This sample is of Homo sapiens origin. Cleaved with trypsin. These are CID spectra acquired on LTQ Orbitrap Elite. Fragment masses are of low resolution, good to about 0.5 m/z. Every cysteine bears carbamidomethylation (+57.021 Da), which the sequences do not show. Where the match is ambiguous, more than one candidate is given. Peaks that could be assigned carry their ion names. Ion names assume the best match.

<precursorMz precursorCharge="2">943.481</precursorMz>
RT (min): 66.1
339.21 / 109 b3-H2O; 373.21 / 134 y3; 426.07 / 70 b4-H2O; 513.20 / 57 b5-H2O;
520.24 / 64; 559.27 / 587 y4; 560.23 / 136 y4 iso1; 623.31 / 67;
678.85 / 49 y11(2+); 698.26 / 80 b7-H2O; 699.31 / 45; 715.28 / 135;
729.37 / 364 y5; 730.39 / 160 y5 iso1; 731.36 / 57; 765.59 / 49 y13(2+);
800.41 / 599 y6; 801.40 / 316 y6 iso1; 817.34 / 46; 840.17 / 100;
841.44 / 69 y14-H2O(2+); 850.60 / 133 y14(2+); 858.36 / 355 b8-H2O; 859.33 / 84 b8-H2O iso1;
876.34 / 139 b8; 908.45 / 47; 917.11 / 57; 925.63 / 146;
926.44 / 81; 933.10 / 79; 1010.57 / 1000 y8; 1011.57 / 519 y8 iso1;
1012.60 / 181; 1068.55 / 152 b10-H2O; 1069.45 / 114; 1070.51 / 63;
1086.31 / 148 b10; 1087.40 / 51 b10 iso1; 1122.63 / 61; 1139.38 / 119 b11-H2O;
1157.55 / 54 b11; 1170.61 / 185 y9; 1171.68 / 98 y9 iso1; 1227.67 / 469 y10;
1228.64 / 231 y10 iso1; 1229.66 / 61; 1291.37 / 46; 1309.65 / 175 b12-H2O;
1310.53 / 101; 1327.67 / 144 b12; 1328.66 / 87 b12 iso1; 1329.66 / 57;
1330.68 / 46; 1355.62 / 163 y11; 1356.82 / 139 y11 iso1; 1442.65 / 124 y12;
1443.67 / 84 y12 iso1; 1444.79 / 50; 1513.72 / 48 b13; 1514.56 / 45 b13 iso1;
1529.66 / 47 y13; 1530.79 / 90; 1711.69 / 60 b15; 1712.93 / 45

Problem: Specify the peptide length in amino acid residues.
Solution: Length: 16 residues.

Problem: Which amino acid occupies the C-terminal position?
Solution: Arginine, symbol R.

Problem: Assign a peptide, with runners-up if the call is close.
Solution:
1. EGK[+42.0106]SSQGCPIAK[+42.0106]WVVR	high, 90%

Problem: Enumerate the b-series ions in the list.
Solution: b8, b10, b11, b12, b13 and b15.

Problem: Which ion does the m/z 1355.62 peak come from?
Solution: The identity of the m/z 1355.62 peak is y11: the last 11 residues (QGCPIAKWVVR), charge 1+.

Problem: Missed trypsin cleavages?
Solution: No site was missed.